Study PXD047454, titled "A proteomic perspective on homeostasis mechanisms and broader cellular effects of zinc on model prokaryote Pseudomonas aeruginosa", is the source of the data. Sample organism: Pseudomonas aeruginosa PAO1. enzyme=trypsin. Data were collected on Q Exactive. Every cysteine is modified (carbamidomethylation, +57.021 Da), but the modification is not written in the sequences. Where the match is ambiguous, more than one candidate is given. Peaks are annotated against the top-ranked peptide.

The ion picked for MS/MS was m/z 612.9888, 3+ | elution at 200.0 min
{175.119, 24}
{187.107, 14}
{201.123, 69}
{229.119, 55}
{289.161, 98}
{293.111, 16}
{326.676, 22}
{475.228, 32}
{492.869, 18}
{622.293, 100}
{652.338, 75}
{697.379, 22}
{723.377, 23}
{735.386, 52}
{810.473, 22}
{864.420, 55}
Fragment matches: 175.12 [y1 +R]; 289.16 [y2 +N]; 475.23 [y4 +AD]; 622.29 [y5 +F]; 735.39 [y6 +L]; 864.42 [y7 +E]; 697.38 [b8]; 810.47 [b9 +L]; 187.11 [internal VS]; 201.12 [internal SL]; 293.11 [internal YE]
Proposed peptide: PSLGVVSGLYELFADNR
Posterior probability: 0.50
Alternatives: PSLGVVSGIYELFADNR (confidence 0.50)
The sequence fits with Ile and with Leu.
Measured neutral mass: 1835.945 Da